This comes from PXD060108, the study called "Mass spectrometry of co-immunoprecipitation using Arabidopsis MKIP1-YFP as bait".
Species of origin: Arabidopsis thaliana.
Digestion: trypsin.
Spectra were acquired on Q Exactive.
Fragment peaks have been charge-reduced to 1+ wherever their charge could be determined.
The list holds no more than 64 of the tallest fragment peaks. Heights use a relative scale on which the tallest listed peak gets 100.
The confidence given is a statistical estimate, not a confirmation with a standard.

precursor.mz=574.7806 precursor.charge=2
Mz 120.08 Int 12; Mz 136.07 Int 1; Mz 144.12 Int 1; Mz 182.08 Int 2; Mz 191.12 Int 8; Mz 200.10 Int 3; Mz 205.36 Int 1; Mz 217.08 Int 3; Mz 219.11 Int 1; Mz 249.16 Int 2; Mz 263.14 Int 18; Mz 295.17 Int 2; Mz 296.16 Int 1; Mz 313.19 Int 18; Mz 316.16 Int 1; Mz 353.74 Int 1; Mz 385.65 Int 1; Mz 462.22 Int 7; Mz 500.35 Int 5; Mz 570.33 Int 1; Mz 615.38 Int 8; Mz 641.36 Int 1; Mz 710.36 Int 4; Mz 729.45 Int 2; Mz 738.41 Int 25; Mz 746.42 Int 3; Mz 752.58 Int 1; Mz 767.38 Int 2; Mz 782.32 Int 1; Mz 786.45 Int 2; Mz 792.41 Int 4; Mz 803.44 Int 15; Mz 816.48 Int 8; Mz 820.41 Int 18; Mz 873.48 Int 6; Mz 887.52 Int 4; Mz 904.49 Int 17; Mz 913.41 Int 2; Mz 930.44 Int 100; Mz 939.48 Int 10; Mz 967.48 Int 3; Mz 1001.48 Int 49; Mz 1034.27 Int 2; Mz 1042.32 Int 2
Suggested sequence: DETGMDLVIR - high, 90%
Mass error: -6.7 ppm; Explained intensity: 14%; Backbone bonds with an ion: 5 of 9; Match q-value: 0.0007; Order not shown by the fragments: D1-E2, L7-R10
Peak labels:
mz,ion
904.49,y8
803.44,y7
615.38,y5
500.35,y4
746.42,y6
217.08,a2